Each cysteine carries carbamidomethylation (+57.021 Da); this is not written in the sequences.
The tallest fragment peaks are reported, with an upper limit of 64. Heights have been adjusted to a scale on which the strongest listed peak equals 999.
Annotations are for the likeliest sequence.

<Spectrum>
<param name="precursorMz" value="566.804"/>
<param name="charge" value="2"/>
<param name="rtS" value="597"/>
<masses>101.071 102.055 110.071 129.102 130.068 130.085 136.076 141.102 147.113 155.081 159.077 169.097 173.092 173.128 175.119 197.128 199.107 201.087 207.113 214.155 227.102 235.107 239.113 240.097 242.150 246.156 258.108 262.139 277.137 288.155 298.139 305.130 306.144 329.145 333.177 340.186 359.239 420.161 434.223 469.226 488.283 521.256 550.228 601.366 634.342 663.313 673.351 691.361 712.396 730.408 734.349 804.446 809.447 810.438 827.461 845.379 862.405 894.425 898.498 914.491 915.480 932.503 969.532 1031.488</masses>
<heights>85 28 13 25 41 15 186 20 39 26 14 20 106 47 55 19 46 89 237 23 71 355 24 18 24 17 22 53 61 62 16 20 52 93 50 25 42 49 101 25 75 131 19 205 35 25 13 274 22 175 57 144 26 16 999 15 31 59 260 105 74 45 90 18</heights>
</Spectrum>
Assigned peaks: y1 at 175.12; y2 at 246.16; y3 at 359.24; y4 at 488.28; y5 at 601.37; y6 at 730.41; y7 at 827.46; y8 at 898.50; y9 at 969.53; b2 at 235.11; b3 at 306.14; y6-H2O at 712.40; y7-H2O at 809.45; y7-NH3 at 810.44; a2 at 207.11; int(AP-CO) at 141.10; int(AP) at 169.10; int(PE-CO) at 199.11; int(PE) at 227.10; int(APE) at 298.14; int(PEL) at 340.19; int(PELE) at 469.23; imm(E) at 102.06; imm(Y) at 136.08
Sequence: YAAPELEIAR
ID confidence: 99%
Next best: nothing close
Modifications: none | Elemental formula: C51H81N13O16 | Intensity explained: 59% | Cleavages seen: 9 of 9 | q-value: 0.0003 | Observed mass: 1131.593 Da | Residues whose order the peaks leave open: none

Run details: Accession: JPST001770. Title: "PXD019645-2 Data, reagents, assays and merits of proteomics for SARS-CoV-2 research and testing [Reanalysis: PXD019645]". Digestion protease: trypsin. Recorded on Orbitrap Fusion Lumos.